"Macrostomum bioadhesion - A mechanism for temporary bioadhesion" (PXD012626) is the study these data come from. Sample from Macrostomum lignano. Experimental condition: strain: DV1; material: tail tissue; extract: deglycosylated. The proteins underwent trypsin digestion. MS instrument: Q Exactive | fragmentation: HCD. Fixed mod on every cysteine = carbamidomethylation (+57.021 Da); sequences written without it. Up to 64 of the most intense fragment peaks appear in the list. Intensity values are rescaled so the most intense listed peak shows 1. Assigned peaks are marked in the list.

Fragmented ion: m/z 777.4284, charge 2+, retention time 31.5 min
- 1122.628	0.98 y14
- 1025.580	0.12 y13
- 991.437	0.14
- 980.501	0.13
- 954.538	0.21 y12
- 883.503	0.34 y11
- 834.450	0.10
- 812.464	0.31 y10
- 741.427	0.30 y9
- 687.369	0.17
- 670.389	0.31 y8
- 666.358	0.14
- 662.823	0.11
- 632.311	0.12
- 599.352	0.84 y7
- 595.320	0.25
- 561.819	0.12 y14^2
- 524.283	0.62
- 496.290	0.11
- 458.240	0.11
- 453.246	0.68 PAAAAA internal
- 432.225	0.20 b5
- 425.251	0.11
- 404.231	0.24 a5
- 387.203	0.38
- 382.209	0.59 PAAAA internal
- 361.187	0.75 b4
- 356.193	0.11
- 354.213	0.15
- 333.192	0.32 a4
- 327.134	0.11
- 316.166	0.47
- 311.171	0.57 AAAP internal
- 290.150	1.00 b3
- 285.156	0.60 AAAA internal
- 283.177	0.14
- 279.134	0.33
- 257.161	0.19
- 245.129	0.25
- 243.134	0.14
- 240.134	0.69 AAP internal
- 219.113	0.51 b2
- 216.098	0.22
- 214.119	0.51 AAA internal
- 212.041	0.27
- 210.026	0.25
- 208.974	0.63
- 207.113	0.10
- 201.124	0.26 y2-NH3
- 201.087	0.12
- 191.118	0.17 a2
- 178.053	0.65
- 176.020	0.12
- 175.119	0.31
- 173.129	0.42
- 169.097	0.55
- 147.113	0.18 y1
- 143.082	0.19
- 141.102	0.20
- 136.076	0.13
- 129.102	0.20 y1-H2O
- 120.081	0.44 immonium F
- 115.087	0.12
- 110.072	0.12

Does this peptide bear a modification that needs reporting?
No, none to report.

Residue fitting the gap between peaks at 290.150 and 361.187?
Peak-to-peak difference 71.037; matches alanine (A), residue mass 71.037.

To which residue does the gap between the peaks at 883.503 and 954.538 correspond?
Peak-to-peak difference 71.035; matches alanine (A), residue mass 71.037.

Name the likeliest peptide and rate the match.
FAAAAPAAAAAAPAAAAAK
Reliability: firm

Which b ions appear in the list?
b2, b3, b4 and b5.

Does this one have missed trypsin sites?
Missed cleavages: none.

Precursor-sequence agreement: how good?
Calculated m/z 777.4254 implies an error of +3.9 ppm.

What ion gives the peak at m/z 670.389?
The ion at m/z 670.389 is y8, corresponding to the last 8 residues (APAAAAAK), charge 1+.